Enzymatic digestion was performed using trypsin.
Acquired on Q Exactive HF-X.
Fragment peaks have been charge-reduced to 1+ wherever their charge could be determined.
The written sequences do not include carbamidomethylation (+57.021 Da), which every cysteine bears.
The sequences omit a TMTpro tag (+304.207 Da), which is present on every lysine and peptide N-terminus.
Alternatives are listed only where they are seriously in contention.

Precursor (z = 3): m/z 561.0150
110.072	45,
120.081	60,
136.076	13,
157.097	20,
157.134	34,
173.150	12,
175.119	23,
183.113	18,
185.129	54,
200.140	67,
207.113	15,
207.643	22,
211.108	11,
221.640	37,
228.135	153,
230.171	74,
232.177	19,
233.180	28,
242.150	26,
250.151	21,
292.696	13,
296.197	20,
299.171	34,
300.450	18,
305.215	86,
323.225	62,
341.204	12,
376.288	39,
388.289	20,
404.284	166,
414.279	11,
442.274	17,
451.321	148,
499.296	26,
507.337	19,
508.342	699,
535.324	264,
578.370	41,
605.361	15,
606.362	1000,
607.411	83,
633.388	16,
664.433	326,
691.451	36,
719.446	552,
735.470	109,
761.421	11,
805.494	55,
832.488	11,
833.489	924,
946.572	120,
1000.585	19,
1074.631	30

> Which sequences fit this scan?
- VMAINLAGVGK (almost certain, 99%)

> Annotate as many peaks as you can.
157.097 is internal GV, 157.134 is internal AI-CO, 185.129 is internal AI, 200.140 is internal IN-CO, 228.135 is internal IN, 242.150 is internal LAG, 299.171 is internal AIN, 305.215 is cleaved tag, 376.288 is a1, 404.284 is b1, 451.321 is y1, 508.342 is y2, 535.324 is b2, 578.370 is a3, 606.362 is b3, 607.411 is y3, 664.433 is y4, 691.451 is a4, 719.446 is b4, 735.470 is y5, 805.494 is a5, 833.489 is b5, 946.572 is b6, 1000.585 is b7-NH3, 1074.631 is b8

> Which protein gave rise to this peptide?
Titin (TTN, Q8WZ42), residues 21177 to 21187.